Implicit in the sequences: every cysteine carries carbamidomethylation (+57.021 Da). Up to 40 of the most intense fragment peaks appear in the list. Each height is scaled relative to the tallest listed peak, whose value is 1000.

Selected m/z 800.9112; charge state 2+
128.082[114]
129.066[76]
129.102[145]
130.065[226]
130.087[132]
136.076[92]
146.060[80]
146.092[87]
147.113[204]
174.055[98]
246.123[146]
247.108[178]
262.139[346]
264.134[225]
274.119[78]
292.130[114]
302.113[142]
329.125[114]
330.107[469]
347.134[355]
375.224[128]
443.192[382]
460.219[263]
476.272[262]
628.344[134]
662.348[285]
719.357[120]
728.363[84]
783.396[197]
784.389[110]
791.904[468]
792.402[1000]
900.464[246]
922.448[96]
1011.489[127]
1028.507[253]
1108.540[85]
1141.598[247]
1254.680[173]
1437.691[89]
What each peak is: prec-NH3(2+) 792.402, prec-H2O(2+) 791.904, y2 262.139, y5 662.348, y4 476.272, y7 900.464, y1 147.113, y1-H2O 129.102, y1-NH3 130.087, y3 375.224, b11-NH3(2+) 719.357, b11-NH3 1437.691, b8-NH3 1108.540
Rank 1: CWLLKTHWTLDK, probability 90%
Modifications: only the fixed ones
Monoisotopic mass: 1599.8232 Da
Error: -9.6 ppm
Share of listed intensity explained: 43%
Bond coverage: 6 of 11
Protein: Fermitin family homolog 1 (FERMT1, Q9BQL6)
Location: 68-79
Protein's organism: Homo sapiens
Precursor neutral mass: 1599.808 Da
Order taken from the database: C1-K5, T6-H7

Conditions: Source species: Homo sapiens. Sample conditions: material: peripheral blood mononuclear cell nuclear extract; treatment: none (nuclear proteome); extract: nuclear extract, FASP digest; method: label-free, SAX fractionation; fraction: SAX pH 5. Fragmentation: HCD.